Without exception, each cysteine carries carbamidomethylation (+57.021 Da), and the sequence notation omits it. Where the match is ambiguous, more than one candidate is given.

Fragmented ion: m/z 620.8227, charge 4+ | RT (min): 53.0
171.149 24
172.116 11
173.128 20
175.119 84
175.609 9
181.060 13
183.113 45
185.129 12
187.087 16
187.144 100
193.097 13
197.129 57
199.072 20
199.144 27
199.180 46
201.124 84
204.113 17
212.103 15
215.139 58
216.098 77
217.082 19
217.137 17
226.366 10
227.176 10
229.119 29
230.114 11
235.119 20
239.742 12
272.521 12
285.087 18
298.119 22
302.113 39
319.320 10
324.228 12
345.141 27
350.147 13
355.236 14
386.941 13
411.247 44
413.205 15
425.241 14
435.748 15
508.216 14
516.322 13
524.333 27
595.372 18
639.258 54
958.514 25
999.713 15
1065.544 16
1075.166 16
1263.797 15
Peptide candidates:
  PHDTGMVTLISQELSEFALHVR, probable
Chemical formula: C109H174N30O34S
Intensity explained: 25%
Protein match: Formate-dependent phosphoribosylglycinamide formyltransferase (purT, A0AAW4AGD6)
Protein positions: 282-303
Species: Vibrio anguillarum
Neutral mass: 2479.262 Da
Residues whose order the peaks leave open: P1-H2, T4-G5, V7-I10, S11-L14, S15-F17, H20-V21
Ions assigned: 175.119: y(1) | 639.258: b(6) | 411.247: y(3) | 345.141: int SQE | 524.333: y(4) | 958.514: y(8) | 235.119: b(2) | 595.372: y(5) | 1065.544: b(10) | 508.216: b(5) | 350.147: b(3)

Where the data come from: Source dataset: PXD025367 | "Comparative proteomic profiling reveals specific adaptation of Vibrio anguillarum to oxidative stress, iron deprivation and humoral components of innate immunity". The specimen is from Vibrio anguillarum. Peptides were produced with trypsin as the protease. Data were collected with HCD fragmentation on Q Exactive.